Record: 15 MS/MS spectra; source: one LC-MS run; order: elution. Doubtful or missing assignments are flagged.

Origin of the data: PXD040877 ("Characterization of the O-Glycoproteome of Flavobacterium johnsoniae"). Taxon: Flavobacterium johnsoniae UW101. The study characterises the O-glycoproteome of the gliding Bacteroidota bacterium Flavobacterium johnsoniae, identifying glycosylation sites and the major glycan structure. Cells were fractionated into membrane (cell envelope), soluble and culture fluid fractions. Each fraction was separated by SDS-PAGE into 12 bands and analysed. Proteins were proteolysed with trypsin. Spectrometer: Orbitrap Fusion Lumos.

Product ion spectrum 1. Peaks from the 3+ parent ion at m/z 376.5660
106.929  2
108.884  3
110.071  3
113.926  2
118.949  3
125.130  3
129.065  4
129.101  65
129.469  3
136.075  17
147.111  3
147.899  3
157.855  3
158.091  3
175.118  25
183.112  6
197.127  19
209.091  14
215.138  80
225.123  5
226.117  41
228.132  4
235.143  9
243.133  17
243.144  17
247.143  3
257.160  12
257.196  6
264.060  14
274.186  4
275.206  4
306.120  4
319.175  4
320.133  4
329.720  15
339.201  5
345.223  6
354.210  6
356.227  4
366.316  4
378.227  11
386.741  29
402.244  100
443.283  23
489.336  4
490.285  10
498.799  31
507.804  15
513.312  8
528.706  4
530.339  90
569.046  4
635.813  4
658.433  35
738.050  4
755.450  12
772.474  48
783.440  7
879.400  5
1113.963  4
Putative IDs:
- IEINKKGAVR (99%)
Modifications: none | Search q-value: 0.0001 | Stretches of unproven order: none
Fragment annotation:
| m/z | ion |
|---|---|
| 402.24 | y4 |
| 530.34 | y5 |
| 215.14 | a2 |
| 772.47 | y7 |
| 658.43 | y6 |
| 498.80 | y9-H2O 2+ |
| 386.74 | y7 2+ |
| 175.12 | y1 |
| 443.28 | y8 2+ |
| 243.13 | b2 |
| 243.14 | int(NK) |
| 507.80 | y9 2+ |
| 329.72 | y6 2+ |
| 257.16 | y2-NH3 |
| 755.45 | y7-NH3 |
| 378.23 | y7-NH3 2+ |
| 513.31 | y5-NH3 |
| 257.20 | int(KK) |
| 345.22 | y3 |
| 225.12 | b2-H2O |
| 274.19 | y2 |
| 228.13 | int(IN) |
| 356.23 | int(INK) |
| 129.07 | int(GA) |
| 158.09 | y1-NH3 |

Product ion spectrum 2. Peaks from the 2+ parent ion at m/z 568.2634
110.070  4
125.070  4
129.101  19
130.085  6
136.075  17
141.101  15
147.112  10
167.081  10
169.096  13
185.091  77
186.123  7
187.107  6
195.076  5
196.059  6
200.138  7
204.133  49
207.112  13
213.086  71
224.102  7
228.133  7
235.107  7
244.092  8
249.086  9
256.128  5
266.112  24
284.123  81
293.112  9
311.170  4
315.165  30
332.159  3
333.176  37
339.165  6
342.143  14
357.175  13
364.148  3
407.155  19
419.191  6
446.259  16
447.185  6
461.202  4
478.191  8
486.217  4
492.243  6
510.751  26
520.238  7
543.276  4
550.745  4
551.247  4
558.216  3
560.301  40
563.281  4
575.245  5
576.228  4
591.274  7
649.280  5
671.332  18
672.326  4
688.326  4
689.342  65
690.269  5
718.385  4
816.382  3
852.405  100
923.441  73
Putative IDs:
- DPAYENIEGK (99%)
Modifications: none | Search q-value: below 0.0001 | Stretches of unproven order: none
Fragment annotation:
| m/z | ion |
|---|---|
| 852.41 | y7 |
| 284.12 | b3 |
| 185.09 | a2 |
| 923.44 | y8 |
| 213.09 | b2 |
| 689.34 | y6 |
| 204.13 | y2 |
| 560.30 | y5 |
| 333.18 | y3 |
| 315.17 | y3-H2O |
| 510.75 | y9 2+ |
| 266.11 | b3-H2O |
| 129.10 | y1-H2O |
| 407.16 | int(YEN) |
| 671.33 | y6-H2O |
| 136.08 | Y immonium |
| 446.26 | y4 |
| 141.10 | int(PA-CO) |
| 207.11 | int(AY-CO) |
| 169.10 | int(PA) |
| 357.18 | int(ENI) |
| 147.11 | y1 |
| 293.11 | int(YE) |
| 244.09 | int(EN) |
| 478.19 | int(AYEN) |
| 520.24 | int(YENI) |
| 186.12 | y2-H2O |
| 200.14 | int(NI-CO) |
| 228.13 | int(NI) |
| 235.11 | int(AY) |
| 130.09 | y1-NH3 |
| 447.19 | b4 |
| 339.17 | int(ENI-H2O) |
| 419.19 | a4 |
| 187.11 | y2-NH3 |
| 256.13 | a3 |
| 195.08 | b2-H2O |
| 690.27 | b6 |
| 575.25 | int(PAYEN) |
| 543.28 | y5-NH3 |
| 576.23 | b5 |
| 486.22 | int(ENIE) |
| 688.33 | int(PAYENI) |
| 461.20 | int(PAYE) |
| 558.22 | b5-H2O |
| 332.16 | int(PAY) |
| 364.15 | int(AYE) |

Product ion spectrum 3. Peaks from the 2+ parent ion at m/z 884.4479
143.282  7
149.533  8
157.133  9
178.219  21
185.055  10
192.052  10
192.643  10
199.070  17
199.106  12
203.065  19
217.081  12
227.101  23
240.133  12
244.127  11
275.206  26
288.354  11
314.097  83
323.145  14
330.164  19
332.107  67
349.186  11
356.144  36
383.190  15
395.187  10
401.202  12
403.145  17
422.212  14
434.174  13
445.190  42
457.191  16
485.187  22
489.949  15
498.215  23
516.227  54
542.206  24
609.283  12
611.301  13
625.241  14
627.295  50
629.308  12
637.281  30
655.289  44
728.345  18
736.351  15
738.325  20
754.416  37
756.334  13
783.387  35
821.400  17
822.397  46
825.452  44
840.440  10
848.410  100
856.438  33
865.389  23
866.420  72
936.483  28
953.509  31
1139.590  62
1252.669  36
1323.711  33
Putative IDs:
- DSELALWQAHNVEKK (99%)
Modifications: none | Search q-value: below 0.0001 | Stretches of unproven order: D1-S2, H10-E13
Fragment annotation:
| m/z | ion |
|---|---|
| 314.10 | b3-H2O |
| 332.11 | b3 |
| 1139.59 | y9 |
| 516.23 | b5 |
| 825.45 | y7 |
| 445.19 | b4 |
| 754.42 | y6 |
| 1252.67 | y10 |
| 1323.71 | y11 |
| 953.51 | y8 |
| 936.48 | y8-NH3 |
| 275.21 | y2 |
| 498.22 | b5-H2O |
| 203.07 | b2 |
| 330.16 | int(SEL) |
| 323.15 | int(AHN) |
| 422.21 | int(AHNV) |
| 611.30 | b6-H2O |
| 401.20 | int(SELA) |
| 629.31 | b6 |
| 185.06 | b2-H2O |

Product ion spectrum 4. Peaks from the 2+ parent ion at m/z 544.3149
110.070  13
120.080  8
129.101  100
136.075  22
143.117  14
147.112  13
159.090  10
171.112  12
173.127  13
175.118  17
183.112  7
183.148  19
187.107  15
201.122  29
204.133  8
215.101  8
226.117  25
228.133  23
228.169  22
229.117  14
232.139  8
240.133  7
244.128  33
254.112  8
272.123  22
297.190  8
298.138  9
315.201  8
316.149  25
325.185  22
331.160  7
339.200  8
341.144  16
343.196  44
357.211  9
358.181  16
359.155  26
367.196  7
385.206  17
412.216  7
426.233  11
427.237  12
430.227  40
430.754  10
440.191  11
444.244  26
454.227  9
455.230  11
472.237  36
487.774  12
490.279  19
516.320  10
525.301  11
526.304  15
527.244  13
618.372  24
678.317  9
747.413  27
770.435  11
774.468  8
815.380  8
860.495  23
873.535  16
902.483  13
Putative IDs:
- INLEKMIAR (90%)
Modifications: none | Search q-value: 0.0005 | Stretches of unproven order: M6-A8
Fragment annotation:
| m/z | ion |
|---|---|
| 747.41 | y6 |
| 618.37 | y5 |
| 228.13 | b2 |
| 860.50 | y7 |
| 490.28 | y4 |
| 175.12 | y1 |
| 487.77 | y8 2+ |
| 430.75 | y7 2+ |

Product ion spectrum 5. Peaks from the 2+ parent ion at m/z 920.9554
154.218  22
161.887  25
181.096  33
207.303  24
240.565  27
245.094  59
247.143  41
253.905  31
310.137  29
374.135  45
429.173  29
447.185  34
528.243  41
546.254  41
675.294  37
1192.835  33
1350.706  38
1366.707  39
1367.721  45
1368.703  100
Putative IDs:
- M(ox)PEVPLNSDFGYSIKK (60%)
- something unlisted (40%)
Fragment annotation:
| m/z | ion |
|---|---|
| 1368.70 | y12 |
| 245.09 | b2 |
| 374.14 | b3 |
| 1350.71 | y12-H2O |
| 181.10 | b2-CH4SO |
| 310.14 | b3-CH4SO |

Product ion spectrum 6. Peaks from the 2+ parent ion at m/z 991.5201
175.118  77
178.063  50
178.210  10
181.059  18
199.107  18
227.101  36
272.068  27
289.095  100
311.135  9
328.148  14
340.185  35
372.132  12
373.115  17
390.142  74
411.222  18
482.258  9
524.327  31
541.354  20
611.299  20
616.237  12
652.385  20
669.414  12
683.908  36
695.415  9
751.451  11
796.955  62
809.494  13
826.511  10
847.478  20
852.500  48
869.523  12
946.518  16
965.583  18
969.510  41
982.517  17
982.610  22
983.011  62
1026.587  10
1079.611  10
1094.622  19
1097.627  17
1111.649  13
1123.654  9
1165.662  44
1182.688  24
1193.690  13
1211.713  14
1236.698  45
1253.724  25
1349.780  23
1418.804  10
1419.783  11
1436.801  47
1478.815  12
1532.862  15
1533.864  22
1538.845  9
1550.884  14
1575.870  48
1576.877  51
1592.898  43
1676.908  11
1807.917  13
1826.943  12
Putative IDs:
- C(cam)QTPELAAEITVQPIRR (99%)
Modifications: carbamidomethylation on C1 | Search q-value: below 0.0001 | Stretches of unproven order: C1-Q2, P4-E5, T11-V12, P14-R16
Fragment annotation:
| m/z | ion |
|---|---|
| 289.10 | b2 |
| 175.12 | y1 |
| 390.14 | b3 |
| 983.01 | prec-NH3 2+ |
| 796.96 | y14 2+ |
| 1576.88 | y14-NH3 isotope |
| 1575.87 | y14-NH3 |
| 852.50 | y7-NH3 |
| 1236.70 | y11-NH3 |
| 1165.66 | y10-NH3 |
| 1592.90 | y14 |
| 227.10 | int(PE) |
| 683.91 | y12 2+ |
| 340.19 | int(PEL) |
| 524.33 | y4-NH3 |
| 272.07 | b2-NH3 |
| 1253.72 | y11 |
| 1182.69 | y10 |
| 1349.78 | y12-NH3 |
| 982.61 | y8 |
| 847.48 | y15 2+ |
| 541.35 | y4 |
| 611.30 | int(PELAAE) |
| 652.39 | y5-NH3 |
| 1094.62 | y9-NH3 |
| 965.58 | y8-NH3 |
| 199.11 | int(TP) |
| 411.22 | int(PELA) |
| 373.12 | b3-NH3 |
| 982.52 | prec-H2O 2+ |
| 328.15 | int(TPE) |
| 1111.65 | y9 |
| 1807.92 | b16 |
| 372.13 | b3-H2O |
| 669.41 | y5 |
| 1478.82 | y13-NH3 |
| 616.24 | b5 |
| 869.52 | y7 |
| 1676.91 | y15-NH3 |
| 751.45 | y6-NH3 |
| 482.26 | int(PELAA) |

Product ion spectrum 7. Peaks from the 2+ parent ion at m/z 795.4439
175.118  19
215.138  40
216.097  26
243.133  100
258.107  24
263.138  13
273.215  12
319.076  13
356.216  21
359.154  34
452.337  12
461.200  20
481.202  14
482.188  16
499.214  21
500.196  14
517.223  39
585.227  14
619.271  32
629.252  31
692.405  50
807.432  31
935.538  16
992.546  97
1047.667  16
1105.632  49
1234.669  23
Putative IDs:
- LELEIGKDLQYIR (99%)
Modifications: none | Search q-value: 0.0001 | Stretches of unproven order: L1-E2, G6-K7, L9-I12
Fragment annotation:
| m/z | ion |
|---|---|
| 243.13 | b2 |
| 992.55 | y8 |
| 692.41 | y5 |
| 1105.63 | y9 |
| 215.14 | a2 |
| 807.43 | y6 |
| 1234.67 | y10 |
| 356.22 | b3 |
| 175.12 | y1 |

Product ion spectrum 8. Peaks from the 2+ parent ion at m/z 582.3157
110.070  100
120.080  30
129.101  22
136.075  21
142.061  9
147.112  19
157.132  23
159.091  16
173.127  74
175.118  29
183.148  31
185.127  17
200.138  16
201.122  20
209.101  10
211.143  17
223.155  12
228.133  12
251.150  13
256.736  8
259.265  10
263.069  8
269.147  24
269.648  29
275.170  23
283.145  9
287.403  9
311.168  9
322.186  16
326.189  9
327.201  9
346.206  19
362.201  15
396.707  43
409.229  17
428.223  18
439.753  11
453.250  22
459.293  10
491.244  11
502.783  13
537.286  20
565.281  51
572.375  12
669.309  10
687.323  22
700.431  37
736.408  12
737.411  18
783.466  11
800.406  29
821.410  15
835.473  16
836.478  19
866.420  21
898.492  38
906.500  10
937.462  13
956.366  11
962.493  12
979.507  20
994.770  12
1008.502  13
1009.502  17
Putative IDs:
- IALDFLESQK (90%)
Modifications: none | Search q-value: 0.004 | Stretches of unproven order: I1-A2, D4-L6
Fragment annotation:
| m/z | ion |
|---|---|
| 120.08 | F immonium |
| 275.17 | y2 |
| 157.13 | a2 |
| 129.10 | y1-H2O |
| 866.42 | y7 |
| 979.51 | y8 |
| 147.11 | y1 |
| 185.13 | b2 |
| 362.20 | y3 |
| 491.24 | y4 |

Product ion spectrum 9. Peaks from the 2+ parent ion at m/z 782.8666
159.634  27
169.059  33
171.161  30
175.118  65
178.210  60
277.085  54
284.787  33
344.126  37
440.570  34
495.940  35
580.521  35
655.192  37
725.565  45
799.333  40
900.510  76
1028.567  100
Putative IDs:
- M(ox)EMEGAALLADLER (85%)
- something unlisted (15%)
Modifications: oxidation on M1 | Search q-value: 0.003 | Stretches of unproven order: M1-E2, M3-E4, G5-A6, A7-E13
Fragment annotation:
| m/z | ion |
|---|---|
| 1028.57 | y10 |
| 900.51 | y8 |
| 175.12 | y1 |
| 277.09 | b2 |
| 344.13 | b3-CH4SO |

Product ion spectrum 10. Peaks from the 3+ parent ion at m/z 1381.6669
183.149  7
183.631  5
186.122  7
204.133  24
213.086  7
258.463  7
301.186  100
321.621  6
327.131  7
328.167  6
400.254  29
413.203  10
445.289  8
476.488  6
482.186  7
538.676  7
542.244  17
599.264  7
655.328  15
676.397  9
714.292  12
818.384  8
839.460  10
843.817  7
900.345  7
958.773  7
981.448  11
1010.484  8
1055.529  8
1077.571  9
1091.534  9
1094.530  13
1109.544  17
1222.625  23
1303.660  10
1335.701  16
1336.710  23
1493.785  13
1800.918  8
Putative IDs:
- YKDGTSLSGTVILPDGTEVDADDAQTPISDEIYYIVPGK (90%)
Modifications: none | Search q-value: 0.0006 | Stretches of unproven order: Y1-T10, P14-T26, P27-I32, Y34-I35, G38-K39
Fragment annotation:
| m/z | ion |
|---|---|
| 301.19 | y3 |
| 400.25 | y4 |
| 204.13 | y2 |
| 1336.71 | b13 isotope |
| 1222.63 | b12 |
| 542.24 | int(PISDE) |
| 1109.54 | b11 |
| 1335.70 | b13 |
| 655.33 | int(PISDEI) |
| 1493.79 | y13 |
| 413.20 | int(PISD) |
| 839.46 | y7 |
| 676.40 | y6 |
| 1091.53 | b11-H2O |
| 1010.48 | b10 |
| 327.13 | int(YY) |
| 599.26 | int(PDGTEV) |
| 186.12 | y2-H2O |
| 213.09 | int(PD) |

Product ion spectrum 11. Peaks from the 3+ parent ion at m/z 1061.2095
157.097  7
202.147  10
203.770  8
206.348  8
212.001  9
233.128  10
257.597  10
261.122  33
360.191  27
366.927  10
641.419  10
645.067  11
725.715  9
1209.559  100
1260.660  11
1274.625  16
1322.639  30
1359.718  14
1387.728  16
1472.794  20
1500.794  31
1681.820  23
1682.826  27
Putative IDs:
- GADLVEIRYEQLLPYVLPYQNAENAFR (60%)
- something unlisted (40%)
Fragment annotation:
| m/z | ion |
|---|---|
| 1209.56 | y10 |
| 261.12 | int(PY) |
| 1500.79 | b13 |
| 1322.64 | y11 |
| 1682.83 | y14 isotope |
| 360.19 | int(PYV) |
| 1681.82 | y14 |
| 1472.79 | a13 |
| 1274.63 | b11 |
| 233.13 | int(PY-CO) |

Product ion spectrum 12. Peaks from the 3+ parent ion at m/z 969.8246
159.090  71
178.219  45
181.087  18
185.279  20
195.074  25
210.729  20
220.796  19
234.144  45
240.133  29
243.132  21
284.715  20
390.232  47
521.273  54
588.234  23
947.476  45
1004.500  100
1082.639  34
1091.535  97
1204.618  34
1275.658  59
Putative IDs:
- EKELNSIELFSWGVALSGPTEVMGVSK (90%)
Modifications: none | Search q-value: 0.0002 | Stretches of unproven order: E1-V14, P19-V22, G24-V25, S26-K27
Fragment annotation:
| m/z | ion |
|---|---|
| 1004.50 | y10 |
| 1091.54 | y11 |
| 159.09 | W immonium |
| 1275.66 | y13 |
| 521.27 | y5 |
| 390.23 | y4 |
| 947.48 | y9 |
| 234.14 | y2 |
| 1204.62 | y12 |
| 240.13 | b2-H2O |
| 243.13 | int(EL) |

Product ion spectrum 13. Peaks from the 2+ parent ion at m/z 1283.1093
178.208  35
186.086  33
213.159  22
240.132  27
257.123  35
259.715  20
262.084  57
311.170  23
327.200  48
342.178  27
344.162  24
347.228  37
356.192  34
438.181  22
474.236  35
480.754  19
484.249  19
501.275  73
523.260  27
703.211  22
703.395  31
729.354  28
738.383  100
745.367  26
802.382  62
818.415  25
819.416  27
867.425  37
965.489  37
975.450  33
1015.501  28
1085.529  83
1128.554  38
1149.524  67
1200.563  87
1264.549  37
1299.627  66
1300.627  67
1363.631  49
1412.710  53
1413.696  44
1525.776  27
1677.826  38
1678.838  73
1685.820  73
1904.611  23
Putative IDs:
- VLNM(ox)ADGVC(cam)LLVDAFEGPM(ox)PQTR (90%)
Modifications: oxidation on M4, carbamidomethylation on C9 and oxidation on M19 | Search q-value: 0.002 | Stretches of unproven order: V1-L2, A5-L11, A14-E16, P18-M19, P20-R23
Fragment annotation:
| m/z | ion |
|---|---|
| 738.38 | y7-CH4SO |
| 1200.56 | y11-CH4SO |
| 1085.53 | y10-CH4SO |
| 1685.82 | y15-CH4SO |
| 501.28 | y4 |
| 1149.52 | y10 |
| 1300.63 | y12-CH4SO isotope |
| 1299.63 | y12-CH4SO |
| 802.38 | y7 |
| 1412.71 | y13-CH4SO |
| 1363.63 | y12 |
| 327.20 | b3 |
| 867.43 | y8-CH4SO |
| 1264.55 | y11 |
| 474.24 | b4 |
| 745.37 | y6 |
| 213.16 | b2 |
| 484.25 | y4-NH3 |

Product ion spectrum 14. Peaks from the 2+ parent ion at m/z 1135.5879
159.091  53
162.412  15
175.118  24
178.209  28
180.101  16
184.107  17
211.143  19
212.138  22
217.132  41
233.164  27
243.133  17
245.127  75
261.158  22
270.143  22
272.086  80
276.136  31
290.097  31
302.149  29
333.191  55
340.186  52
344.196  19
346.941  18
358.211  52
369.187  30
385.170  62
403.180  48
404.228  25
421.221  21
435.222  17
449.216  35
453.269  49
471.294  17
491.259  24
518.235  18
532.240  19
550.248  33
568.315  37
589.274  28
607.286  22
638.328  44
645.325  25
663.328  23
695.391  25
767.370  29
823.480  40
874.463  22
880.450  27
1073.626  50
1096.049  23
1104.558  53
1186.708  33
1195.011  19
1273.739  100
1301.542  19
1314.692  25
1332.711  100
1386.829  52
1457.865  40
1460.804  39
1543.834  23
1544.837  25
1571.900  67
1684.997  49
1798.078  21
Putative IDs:
- DSSLFLM(ox)KPLEILEFSAWK (99%)
Modifications: oxidation on M7 | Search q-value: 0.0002 | Stretches of unproven order: D1-S3, P9-I12, W18-K19
Fragment annotation:
| m/z | ion |
|---|---|
| 1332.71 | y11 |
| 272.09 | b3-H2O |
| 385.17 | b4-H2O |
| 333.19 | y2 |
| 159.09 | W immonium |
| 1104.56 | y9-H2O |
| 340.19 | int(PLE) |
| 453.27 | int(PLEI) |
| 403.18 | b4 |
| 638.33 | y5 |
| 1460.80 | y12 |
| 550.25 | b5 |
| 290.10 | b3 |
| 767.37 | y6 |
| 880.45 | y7 |
| 1544.84 | y13-CH4SO isotope |
| 404.23 | y3 |
| 695.39 | int(PLEILE) |
| 1314.69 | y11-H2O |
| 645.33 | b6-H2O |
| 491.26 | y4 |
| 1543.83 | y13-CH4SO |
| 663.33 | b6 |
| 874.46 | b8-CH4SO |
| 532.24 | b5-H2O |
| 435.22 | int(SSLF) |
Further peaks fit a co-eluting peptide: TKPFLLNALSLGIINLTSLSR, 2+, precursor 1136.17. Ions: y1 175.12, y10 1073.63, y11 1186.71, y12 1273.74, y13 1386.83, y14 1457.87, y15 1571.90, y16 1685.00, y17 1798.08

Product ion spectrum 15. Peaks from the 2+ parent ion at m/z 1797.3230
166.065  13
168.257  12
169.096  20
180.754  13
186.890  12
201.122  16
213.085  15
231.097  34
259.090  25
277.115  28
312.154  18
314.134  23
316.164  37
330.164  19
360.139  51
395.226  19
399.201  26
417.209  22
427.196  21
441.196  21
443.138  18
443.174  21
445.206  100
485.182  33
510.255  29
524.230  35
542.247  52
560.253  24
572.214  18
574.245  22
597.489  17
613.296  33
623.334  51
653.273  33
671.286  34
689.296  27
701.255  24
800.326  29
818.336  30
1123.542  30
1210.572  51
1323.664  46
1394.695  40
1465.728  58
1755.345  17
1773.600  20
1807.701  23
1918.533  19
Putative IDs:
- EVTETEEPAFEPAPEEETIAALSEEEILDTFK (90%)
Modifications: none | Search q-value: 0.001 | Stretches of unproven order: E1-T3, E4-T5, P8-I19, E24-I27, T30-K32
Fragment annotation:
| m/z | ion |
|---|---|
| 445.21 | int(EPAF) |
| 1465.73 | y13 |
| 542.25 | b5-H2O |
| 360.14 | int(ETE) |
| 623.33 | y5 |
| 1210.57 | y10 |
| 1323.66 | y11 |
| 1394.70 | y12 |
| 316.16 | int(PAF) |
| 524.23 | int(PAPEE) |
| 671.29 | b6-H2O |
| 231.10 | int(TE) |
| 613.30 | int(PAFEPA) |
| 653.27 | int(PAPEEE) |
| 485.18 | int(PEEE) |
| 818.34 | b7 |
| 1123.54 | y9 |
| 800.33 | b7-H2O |
| 510.26 | y4 |
| 277.12 | int(FE) |
| 689.30 | b6 |
| 259.09 | int(EE) |
| 560.25 | b5 |
| 441.20 | b4-H2O |
| 169.10 | int(PA) |
| 395.23 | y3 |
| 330.16 | b3 |
| 312.15 | b3-H2O |
| 201.12 | a2 |
| 213.09 | int(TE-H2O) |